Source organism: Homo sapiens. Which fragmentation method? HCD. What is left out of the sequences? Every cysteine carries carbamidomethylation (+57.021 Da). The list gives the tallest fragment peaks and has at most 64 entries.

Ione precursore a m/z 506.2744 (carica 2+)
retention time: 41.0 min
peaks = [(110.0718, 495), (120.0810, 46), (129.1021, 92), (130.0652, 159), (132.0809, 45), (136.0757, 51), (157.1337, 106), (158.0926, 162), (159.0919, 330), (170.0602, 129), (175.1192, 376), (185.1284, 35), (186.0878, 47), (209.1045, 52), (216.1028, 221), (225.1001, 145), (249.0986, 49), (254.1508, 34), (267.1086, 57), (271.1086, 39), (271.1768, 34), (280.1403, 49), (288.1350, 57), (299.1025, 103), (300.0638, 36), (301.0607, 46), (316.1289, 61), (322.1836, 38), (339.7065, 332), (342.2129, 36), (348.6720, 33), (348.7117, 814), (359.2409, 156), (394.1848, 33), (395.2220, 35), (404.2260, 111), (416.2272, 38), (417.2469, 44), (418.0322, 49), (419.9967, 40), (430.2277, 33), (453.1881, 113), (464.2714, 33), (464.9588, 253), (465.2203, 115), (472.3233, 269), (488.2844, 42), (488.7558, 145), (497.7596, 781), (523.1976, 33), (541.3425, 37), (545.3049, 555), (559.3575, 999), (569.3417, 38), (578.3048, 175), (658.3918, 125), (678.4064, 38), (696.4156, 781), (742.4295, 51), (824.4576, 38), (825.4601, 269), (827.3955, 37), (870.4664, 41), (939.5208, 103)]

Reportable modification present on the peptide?
The answer is no.

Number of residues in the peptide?
Peptide length = 8 residues.

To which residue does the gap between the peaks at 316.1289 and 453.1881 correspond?
A gap of 137.0592 fits histidine (H), residue mass 137.0589.

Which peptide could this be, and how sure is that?
* WEHSIALR [confident]

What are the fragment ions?
175.1192 = y1, 359.2409 = y3, 472.3233 = y4, 559.3575 = y5, 696.4156 = y6, 348.7117 = y6²⁺, 825.4601 = y7, 316.1289 = b2, 453.1881 = b3, 158.0926 = y1-NH3, 271.1768 = y2-NH3, 342.2129 = y3-NH3, 541.3425 = y5-H2O, 678.4064 = y6-H2O, 339.7065 = y6-H2O²⁺, 404.2260 = y7-H2O²⁺, 288.1350 = a2, 497.7596 = prec-NH3²⁺, 157.1337 = int IA-CO, 185.1284 = int IA, 225.1001 = int HS, 249.0986 = int EH-H2O, 267.1086 = int EH, 110.0718 = imm H, 159.0919 = imm W